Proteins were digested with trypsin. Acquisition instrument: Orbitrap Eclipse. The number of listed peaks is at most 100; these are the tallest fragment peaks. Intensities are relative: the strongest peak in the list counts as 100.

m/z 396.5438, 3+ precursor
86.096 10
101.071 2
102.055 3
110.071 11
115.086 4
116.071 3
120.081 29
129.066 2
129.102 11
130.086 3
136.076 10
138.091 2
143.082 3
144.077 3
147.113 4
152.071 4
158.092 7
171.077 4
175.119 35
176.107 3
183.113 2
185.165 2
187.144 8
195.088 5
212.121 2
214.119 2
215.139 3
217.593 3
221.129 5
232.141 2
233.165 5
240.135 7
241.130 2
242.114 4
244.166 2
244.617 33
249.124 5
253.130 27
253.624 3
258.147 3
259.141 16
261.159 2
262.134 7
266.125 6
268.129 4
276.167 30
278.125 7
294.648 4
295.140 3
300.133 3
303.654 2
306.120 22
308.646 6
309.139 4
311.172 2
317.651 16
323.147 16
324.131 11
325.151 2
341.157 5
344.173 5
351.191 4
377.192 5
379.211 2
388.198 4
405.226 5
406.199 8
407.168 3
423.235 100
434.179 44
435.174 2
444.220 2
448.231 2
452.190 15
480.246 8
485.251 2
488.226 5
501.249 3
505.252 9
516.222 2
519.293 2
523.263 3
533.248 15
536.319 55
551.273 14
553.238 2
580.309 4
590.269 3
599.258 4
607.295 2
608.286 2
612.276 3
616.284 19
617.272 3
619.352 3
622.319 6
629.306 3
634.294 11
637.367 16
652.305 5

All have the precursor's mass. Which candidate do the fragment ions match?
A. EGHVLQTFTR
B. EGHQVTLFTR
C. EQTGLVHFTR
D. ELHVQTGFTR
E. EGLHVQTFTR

B, that is, EGHQVTLFTR. b and y ions matched in the spectrum: 5 for A, 9 for B, 4 for C, 5 for D and 4 for E.

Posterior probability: 0.99
Explained peaks:
423.235,y3
536.319,y4
434.179,b4-H2O
175.119,y1
276.167,y2
120.081,imm. F
306.120,b3-H2O
323.147,int(GHQ)
637.367,y5
259.141,y2-NH3
317.651,b6-H2O^2
533.248,b5-H2O
452.190,b4
324.131,b3
634.294,b6-H2O
110.071,imm. H
86.096,imm. L/I
187.144,int(TL-CO)
158.092,y1-NH3
266.125,int(HQ)
221.129,int(FT-CO)
195.088,int(GH)
233.165,int(LF-CO)
405.226,y3-H2O
249.124,int(FT)
652.305,b6
102.055,a1
217.593,b4-H2O^2
619.352,y5-H2O
215.139,int(TL)
261.159,int(LF)
519.293,y4-NH3
101.071,imm. Q
212.121,y3^2